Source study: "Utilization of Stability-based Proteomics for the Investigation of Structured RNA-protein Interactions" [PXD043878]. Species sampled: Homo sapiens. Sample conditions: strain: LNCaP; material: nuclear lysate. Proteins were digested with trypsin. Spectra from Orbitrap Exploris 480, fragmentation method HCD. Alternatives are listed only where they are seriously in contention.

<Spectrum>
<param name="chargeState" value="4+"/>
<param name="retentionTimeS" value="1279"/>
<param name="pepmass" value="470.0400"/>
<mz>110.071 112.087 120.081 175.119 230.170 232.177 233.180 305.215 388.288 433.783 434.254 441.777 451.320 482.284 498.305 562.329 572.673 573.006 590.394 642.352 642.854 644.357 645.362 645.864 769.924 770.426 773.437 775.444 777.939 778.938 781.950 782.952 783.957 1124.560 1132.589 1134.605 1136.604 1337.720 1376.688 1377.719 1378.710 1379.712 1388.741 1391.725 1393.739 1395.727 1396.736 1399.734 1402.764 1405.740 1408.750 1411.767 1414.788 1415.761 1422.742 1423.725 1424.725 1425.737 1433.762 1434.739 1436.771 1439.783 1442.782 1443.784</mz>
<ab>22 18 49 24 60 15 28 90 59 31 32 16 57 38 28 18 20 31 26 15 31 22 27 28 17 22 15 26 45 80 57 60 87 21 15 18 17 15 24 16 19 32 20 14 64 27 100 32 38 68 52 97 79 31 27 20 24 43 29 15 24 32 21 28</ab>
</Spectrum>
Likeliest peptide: (+304.21)-EK(+304.21)EQFRK(+304.21) (prob. 90%)
Chemical formula: C66[13C]21H144N16[15N]6O22
Theoretical neutral mass: 1876.1352 Da
Matched intensity: 16%
Peak annotations: imm. R-NH3 (112.09) | imm. F (120.08) | intact tag (305.22) | b2 2+ (433.78) | b1 (434.25) | y4 2+ (441.78) | y1 (451.32) | b3 2+ (498.31) | b4 2+ (562.33) | y2-NH3 (590.39)